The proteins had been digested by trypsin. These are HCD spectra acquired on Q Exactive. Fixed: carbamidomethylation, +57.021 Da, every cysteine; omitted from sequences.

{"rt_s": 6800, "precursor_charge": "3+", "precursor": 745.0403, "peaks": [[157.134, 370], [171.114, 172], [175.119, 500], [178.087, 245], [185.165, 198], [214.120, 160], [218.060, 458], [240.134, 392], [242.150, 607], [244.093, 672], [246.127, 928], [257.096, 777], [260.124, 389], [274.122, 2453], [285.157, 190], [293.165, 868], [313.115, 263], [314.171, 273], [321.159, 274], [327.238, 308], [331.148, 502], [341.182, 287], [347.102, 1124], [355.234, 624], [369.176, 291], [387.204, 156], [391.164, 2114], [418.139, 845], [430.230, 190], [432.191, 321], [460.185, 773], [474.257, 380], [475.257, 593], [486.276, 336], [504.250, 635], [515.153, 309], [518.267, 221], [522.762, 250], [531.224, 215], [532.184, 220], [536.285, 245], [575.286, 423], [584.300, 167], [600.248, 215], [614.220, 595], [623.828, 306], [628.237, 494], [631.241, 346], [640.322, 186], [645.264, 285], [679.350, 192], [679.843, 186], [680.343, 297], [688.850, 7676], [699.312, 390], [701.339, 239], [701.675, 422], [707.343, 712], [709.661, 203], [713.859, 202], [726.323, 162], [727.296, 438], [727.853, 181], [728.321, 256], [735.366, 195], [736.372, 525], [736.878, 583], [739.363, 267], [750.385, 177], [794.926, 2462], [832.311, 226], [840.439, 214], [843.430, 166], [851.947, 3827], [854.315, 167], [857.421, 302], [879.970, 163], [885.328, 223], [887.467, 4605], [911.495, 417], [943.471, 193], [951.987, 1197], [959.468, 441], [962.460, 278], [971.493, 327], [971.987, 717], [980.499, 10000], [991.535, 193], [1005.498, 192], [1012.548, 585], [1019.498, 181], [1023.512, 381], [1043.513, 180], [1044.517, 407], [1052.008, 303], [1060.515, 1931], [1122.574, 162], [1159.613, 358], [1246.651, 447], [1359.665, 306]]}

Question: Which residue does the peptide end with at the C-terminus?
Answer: The residue is arginine (R).

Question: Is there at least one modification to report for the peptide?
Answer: No modification to report.

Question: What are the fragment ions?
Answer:
175.119: y1 +R
536.285: y4 +PYT
640.322: y11++
688.850: y12++ +P
794.926: y14++ +VL
851.947: y15++ +N
887.467: y16++ +A
951.987: y17++ +E
980.499: y18++ +G
1060.515: y19++ +C
707.343: y19+++
274.122: b2 +IC
331.148: b3 +G
460.185: b4 +E
531.224: b5 +A
645.264: b6 +N
857.421: b8 +VL
1359.665: y12-NH3
679.843: y12-H2O++
680.343: y12-NH3++
736.878: y13-NH3++
843.430: y15-NH3++
943.471: y17-NH3++
971.493: y18-H2O++
971.987: y18-NH3++
1052.008: y19-NH3++
628.237: b6-NH3
726.323: b7-H2O
246.127: a2
432.191: a4
739.363: precursor-NH3+++
214.120: int(NV)
218.060: int(CG)
285.157: int(ANV)
347.102: int(CGE)
418.139: int(CGEA)

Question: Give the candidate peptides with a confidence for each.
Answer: ICGEANVLPSSTNPTRPYTR
Certainty: 0.99